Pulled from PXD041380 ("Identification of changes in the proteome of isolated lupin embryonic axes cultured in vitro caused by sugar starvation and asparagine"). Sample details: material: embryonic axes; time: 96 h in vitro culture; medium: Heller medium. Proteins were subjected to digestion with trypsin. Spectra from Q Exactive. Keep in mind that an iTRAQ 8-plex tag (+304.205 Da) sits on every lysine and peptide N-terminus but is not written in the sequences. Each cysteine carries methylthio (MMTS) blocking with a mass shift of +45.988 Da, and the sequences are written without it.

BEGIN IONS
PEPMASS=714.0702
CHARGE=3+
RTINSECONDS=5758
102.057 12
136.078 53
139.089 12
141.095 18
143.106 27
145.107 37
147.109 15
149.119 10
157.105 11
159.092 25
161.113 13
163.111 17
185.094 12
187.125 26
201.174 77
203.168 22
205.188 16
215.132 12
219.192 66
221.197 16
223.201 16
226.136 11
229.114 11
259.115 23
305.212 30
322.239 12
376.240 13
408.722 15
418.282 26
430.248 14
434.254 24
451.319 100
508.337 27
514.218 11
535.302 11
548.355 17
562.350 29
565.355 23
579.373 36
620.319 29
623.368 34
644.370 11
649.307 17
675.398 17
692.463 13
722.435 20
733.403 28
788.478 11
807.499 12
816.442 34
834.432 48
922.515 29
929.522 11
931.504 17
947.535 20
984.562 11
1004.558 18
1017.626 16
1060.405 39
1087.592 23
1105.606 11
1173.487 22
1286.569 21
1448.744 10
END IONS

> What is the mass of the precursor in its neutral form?
2139.189 Da, found by subtracting 1.00728 from the m/z and multiplying the difference by 3.

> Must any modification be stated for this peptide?
No reportable modification.

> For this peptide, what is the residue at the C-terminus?
K, that is, lysine.

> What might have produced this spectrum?
EGELTIGTIDDIQK (0.99)

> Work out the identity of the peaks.
305.212: intact tag
434.254: b(1)+
451.319: y(1)+
562.350: y(2)-NH3+
579.373: y(2)+
620.319: b(3)+
692.463: y(3)+
733.403: b(4)+
816.442: b(5)-H2O+
922.515: y(5)+
929.522: b(6)-H2O+
947.535: b(6)+
1004.558: b(7)+
1087.592: b(8)-H2O+
1105.606: b(8)+
1448.744: b(11)+